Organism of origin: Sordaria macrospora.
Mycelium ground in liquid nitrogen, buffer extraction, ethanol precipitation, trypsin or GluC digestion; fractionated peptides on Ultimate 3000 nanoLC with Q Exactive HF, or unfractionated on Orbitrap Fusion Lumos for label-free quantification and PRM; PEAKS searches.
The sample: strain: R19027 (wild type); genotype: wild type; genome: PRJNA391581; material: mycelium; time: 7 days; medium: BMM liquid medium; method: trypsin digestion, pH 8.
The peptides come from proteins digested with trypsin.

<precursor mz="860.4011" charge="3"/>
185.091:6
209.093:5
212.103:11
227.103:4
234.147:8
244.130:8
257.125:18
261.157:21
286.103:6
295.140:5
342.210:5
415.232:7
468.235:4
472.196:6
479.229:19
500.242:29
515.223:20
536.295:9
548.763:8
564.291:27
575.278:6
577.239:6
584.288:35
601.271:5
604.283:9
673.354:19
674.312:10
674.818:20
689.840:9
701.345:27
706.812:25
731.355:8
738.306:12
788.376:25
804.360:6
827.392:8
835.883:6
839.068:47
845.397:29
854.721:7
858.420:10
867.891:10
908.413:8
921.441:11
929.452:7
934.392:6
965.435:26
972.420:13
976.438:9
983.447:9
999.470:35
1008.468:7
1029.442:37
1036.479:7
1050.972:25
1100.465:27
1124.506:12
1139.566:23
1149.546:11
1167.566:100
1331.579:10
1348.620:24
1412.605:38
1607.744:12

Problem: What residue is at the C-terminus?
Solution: Lysine, written K.

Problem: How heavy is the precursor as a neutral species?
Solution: With 1.00728 as the proton mass, (m/z − 1.00728) × 3 = 2578.181 Da.

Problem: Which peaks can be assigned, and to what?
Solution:
y2 261.16
y4 479.23
y7 738.31
y9 972.42
y10 1029.44
y10(2+) 515.22
y11 1100.47
y12(2+) 601.27
y14 1412.61
y14(2+) 706.81
y18(2+) 867.89
y21(2+) 1008.47
b3 257.13
b6 564.29
b7 701.35
b8 788.38
b9 845.40
b11 999.47
b11(2+) 500.24
b12(2+) 548.76
b13 1167.57
b13(2+) 584.29
b15(2+) 689.84
b18 1607.74
b20(2+) 921.44
b23(2+) 1050.97
b24(2+) 1124.51
y2-17 244.13
y4-64 415.23
y5-17 577.24
y7-64 674.31
y10-64 965.44
y11-64 1036.48
y14-64 1348.62
y14-64(2+) 674.82
b9-18 827.39
b13-18 1149.55
b13-18(2+) 575.28
b16-18(2+) 731.36
a6 536.30
a7 673.35
a13 1139.57
p-64(3+) 839.07
p-17(3+) 854.72
internal PN 212.10

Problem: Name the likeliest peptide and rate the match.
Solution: {"AANLGHHSGPGPAPNTAGPHGSDM[Oxidation]ANK": "near certain"}

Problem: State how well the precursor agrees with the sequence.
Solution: Using the theoretical m/z of 860.3983, one obtains an error of +3.2 ppm.

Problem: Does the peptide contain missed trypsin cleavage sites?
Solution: Missed sites: 0.